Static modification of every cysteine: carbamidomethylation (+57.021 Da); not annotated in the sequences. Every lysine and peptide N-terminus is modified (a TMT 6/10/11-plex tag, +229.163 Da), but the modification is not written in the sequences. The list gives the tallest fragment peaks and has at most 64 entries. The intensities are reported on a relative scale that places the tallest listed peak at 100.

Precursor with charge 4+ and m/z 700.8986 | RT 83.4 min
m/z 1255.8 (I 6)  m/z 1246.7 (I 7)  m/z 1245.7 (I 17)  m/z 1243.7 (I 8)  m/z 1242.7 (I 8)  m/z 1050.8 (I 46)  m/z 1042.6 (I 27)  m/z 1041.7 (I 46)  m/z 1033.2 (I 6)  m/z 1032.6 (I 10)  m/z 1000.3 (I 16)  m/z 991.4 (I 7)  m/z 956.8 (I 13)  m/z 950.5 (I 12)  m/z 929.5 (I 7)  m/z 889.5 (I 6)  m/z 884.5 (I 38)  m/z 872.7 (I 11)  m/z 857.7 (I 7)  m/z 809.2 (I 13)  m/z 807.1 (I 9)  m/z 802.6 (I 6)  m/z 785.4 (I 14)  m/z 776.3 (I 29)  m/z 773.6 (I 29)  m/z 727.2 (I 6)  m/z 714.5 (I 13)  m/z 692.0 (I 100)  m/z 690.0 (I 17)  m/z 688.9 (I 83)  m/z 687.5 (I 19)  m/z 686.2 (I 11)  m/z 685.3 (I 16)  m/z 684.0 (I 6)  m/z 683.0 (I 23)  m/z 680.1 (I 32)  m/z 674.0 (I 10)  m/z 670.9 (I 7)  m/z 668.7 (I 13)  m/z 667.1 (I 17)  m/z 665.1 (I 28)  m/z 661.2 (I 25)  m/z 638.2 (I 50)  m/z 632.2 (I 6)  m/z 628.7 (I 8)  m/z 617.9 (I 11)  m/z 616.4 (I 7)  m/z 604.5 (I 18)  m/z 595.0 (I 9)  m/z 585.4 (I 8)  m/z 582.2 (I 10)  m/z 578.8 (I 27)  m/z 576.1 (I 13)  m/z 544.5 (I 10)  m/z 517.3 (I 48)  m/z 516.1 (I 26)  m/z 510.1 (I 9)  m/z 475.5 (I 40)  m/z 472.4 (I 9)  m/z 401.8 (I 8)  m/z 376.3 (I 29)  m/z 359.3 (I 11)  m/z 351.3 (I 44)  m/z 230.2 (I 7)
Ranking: {"DIYTIDHTKPTPASTPEVK": "99%"}
Modifications: only the fixed ones
Monoisotopic mass: 2799.5627 Da
Share of listed intensity explained: 37%
Bonds covered: 11 of 18
Source protein: Lysine-specific demethylase 4C (KDM4C, Q9H3R0)
Order taken from the database: D1-D6, P10-T11, P12-A13
What each peak is:
y4(2+) 351.3
y1-NH3 359.3
y1 376.3
y5(2+) 401.8
y2 475.5
b7(2+) 544.5
b8(2+) 595.0
y3 604.5
y13(3+) 617.9
y10(2+) 628.7
b13(3+) 638.2
b9(2+) 773.6
y5-NH3 785.4
y5 802.6
y11(2+) 807.1
y12(2+) 857.7
b11(2+) 872.7
y6 889.5
b6 950.5
b13(2+) 956.8
b14(2+) 1000.3
b15-H2O(2+) 1041.7
b15(2+) 1050.8
y10 1255.8

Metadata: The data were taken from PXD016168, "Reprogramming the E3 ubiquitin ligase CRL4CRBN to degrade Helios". Source organism: Homo sapiens. The sample: run type: fraction series; strain: Jurkat; material: cells; health: T-cell acute lymphoblastic leukemia cell line; time: 4 hours; tmt channels: vehicle (DMSO) x3, ALV1 1 µM, ALV2 1 µM; fraction: 22. Proteolytic enzyme: trypsin. Peptides were fragmented with CID and the spectra were recorded on Orbitrap Fusion Lumos. Low-resolution MS/MS; allow 0.5 m/z on fragment masses.